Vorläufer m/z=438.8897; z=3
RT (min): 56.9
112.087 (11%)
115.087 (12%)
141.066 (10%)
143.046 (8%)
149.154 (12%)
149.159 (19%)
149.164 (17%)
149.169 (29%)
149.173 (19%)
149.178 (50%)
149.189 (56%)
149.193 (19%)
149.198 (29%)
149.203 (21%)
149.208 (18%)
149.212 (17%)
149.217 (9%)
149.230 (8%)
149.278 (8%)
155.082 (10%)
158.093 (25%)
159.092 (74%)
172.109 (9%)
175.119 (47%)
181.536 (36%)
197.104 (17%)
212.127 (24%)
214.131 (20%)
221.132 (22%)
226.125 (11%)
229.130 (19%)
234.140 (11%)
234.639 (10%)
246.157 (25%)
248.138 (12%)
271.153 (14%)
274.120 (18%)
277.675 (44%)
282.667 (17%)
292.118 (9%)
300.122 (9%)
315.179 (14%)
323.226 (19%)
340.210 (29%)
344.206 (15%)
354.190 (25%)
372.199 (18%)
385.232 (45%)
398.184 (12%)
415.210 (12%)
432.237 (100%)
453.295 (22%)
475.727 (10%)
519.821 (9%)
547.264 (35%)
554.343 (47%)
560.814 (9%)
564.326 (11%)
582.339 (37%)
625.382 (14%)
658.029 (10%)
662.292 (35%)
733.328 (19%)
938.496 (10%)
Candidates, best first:
#1 TGRGPLADDWAR - 0.99
Elemental formula: C56H87N19O18 | Theoretical neutral mass: 1313.6476 Da | Explained intensity: 44% | Backbone bonds with an ion: 8 of 11 | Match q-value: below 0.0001 | Measured neutral mass: 1313.647 Da | Order taken from the database: T1-R3, P5-L6
Identified fragments: 175.119: y1, 246.157: y2, 432.237: y3, 547.264: y4, 662.292: y5, 733.328: y6, 315.179: b3, 158.093: b3²⁺, 372.199: b4, 582.339: b6, 229.130: y2-NH3, 415.210: y3-NH3, 141.066: b2-H2O, 354.190: b4-H2O, 226.125: b5-H2O²⁺, 564.326: b6-H2O, 282.667: b6-H2O²⁺, 344.206: a4, 554.343: a6, 271.153: internal GRG, 112.087: imm(R-NH3), 159.092: imm(W)

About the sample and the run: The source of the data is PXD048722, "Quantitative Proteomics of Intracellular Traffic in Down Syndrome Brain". The biological material was derived from Mus musculus. Recorded for this sample: strain: Ts65Dn x B6C3F1 offspring; material: cerebral cortex synaptic fraction; extract: Triton-insoluble synaptic fraction. Protease: trypsin. Measurements were performed with Orbitrap Fusion as the instrument.